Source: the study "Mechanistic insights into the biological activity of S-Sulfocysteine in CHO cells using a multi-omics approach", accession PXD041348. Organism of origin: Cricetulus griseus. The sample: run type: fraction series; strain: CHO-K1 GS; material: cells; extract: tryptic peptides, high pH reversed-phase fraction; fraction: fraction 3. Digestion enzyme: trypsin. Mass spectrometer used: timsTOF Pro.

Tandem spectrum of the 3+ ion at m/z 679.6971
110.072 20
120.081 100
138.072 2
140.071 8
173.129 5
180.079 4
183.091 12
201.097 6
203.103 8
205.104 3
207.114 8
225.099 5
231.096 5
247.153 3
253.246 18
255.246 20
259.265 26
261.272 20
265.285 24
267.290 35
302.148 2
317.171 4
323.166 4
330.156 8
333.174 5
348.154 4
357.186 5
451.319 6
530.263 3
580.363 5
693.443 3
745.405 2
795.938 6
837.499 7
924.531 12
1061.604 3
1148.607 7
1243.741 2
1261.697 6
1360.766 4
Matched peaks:
- F immonium, 120.08
- H immonium, 110.07
- y6, 924.53
- int TE-CO, 203.10
- y5, 837.50
- y8, 1148.61
- y12++, 795.94
- y9, 1261.70
- y1, 451.32
- int SH, 225.10
- int TE, 231.10
- y2, 580.36
- y10, 1360.77
- b3, 348.15
- y7, 1061.60
- b5-H2O, 530.26
- y3, 693.44
- y11++, 745.41
Best candidate: (+42.01)-ASFVTEVLSHSGSLEK(+304.21), 0.99
Chemical formula: C84[13C]7H146N20[15N]2O30 | Mass error: -2.7 ppm | Observed mass: 2036.069 Da | Residues the ladder does not order: A1-F3, G12-S13